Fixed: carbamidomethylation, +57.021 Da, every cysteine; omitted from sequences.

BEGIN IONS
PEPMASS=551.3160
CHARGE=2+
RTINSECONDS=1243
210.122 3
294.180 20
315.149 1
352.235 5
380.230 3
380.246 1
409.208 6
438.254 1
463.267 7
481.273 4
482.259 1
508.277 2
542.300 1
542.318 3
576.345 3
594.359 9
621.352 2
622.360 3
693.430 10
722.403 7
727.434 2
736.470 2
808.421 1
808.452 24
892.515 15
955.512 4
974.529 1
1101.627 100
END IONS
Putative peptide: none found

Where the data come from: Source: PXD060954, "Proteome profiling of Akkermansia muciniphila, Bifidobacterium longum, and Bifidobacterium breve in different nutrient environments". Sample species: Akkermansia muciniphila ATCC BAA-835. Sample details: strain: ATCC BAA-835; treatment: monoculture; medium: BHI base medium; material: cell pellet; time: 24 h. The sample was digested using trypsin. Instrument used: timsTOF Pro.